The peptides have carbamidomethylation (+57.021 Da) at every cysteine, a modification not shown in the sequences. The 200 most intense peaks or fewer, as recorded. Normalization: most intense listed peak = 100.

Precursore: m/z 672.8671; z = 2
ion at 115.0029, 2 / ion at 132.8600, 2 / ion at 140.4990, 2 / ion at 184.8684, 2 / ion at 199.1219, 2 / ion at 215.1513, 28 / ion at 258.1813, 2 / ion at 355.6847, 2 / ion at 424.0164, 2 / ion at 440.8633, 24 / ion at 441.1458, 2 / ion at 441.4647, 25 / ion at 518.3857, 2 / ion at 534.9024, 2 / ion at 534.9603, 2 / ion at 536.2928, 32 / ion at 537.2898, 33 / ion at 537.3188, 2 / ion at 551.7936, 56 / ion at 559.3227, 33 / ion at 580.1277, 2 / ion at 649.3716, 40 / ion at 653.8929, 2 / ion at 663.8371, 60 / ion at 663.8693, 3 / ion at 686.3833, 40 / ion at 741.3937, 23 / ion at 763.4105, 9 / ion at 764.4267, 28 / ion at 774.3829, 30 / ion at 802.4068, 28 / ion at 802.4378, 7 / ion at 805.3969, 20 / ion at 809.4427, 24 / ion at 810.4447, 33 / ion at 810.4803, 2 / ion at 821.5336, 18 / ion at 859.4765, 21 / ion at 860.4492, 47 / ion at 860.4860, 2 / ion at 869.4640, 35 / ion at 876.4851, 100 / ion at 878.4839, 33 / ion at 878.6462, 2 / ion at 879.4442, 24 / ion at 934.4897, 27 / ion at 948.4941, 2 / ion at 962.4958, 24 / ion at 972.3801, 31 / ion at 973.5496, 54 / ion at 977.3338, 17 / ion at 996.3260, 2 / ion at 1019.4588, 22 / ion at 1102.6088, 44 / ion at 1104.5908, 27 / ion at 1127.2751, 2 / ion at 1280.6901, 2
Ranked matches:
  ELEPLNLTYPR [99%]
Modifications: none | Chemical formula: C61H97N15O19 | Share of listed intensity explained: 34% | Observed mass: 1343.720 Da
What each peak is: y7+ = 876.49; y9++ = 551.79; y8+ = 973.55; y9+ = 1102.61; y5+ = 649.37; y4+ = 536.29; b7+ = 809.44; y7-NH3+ = 859.48; y6+ = 763.41; precursor-H2O++ = 663.87; y7-NH3+ iso1 = 860.49

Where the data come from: The study asks how the small protein TsrA represses the type III secretion system 2 regulator VtrB in Vibrio parahaemolyticus. His-tagged TsrA on Ni-NTA beads was incubated with bacterial lysate, and a co-purifying band of about 17 kDa was cut from an SDS-PAGE gel and identified by LC-MS/MS. Enzymatic digestion was performed using trypsin.